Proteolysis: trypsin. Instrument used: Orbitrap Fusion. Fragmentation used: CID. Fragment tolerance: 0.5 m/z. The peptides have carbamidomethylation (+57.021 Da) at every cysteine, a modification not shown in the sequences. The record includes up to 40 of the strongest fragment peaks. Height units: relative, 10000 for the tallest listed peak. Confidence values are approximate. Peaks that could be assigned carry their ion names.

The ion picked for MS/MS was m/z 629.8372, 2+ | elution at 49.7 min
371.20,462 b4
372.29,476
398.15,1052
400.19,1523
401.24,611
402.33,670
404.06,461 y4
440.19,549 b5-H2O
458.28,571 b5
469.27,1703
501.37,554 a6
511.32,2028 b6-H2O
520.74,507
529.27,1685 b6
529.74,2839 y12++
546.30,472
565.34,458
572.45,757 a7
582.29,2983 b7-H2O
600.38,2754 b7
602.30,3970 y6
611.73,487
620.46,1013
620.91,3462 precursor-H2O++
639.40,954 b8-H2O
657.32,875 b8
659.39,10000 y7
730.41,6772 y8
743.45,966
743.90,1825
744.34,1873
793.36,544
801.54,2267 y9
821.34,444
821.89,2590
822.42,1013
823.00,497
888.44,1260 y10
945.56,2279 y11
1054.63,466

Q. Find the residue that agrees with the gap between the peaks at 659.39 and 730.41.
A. Between the peaks lies a gap of 71.02, matching alanine (A), for which the residue mass is 71.04.

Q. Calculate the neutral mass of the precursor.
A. Mass (neutral) 1257.660 Da, computed as (m/z − 1.00728) × 2.

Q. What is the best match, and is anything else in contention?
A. LSLGSAAGPTGTAR
Assignment confidence: secure, 99%

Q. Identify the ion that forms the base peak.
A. Ion: y7. m/z: 659.39. Corresponds to the last 7 residues (GPTGTAR), charge 1+.

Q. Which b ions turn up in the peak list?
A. b4, b5, b6, b7 and b8.

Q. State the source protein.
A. ENTH domain-containing protein (AB1Y20_023036, A0AB34JD78), residues 250 to 263.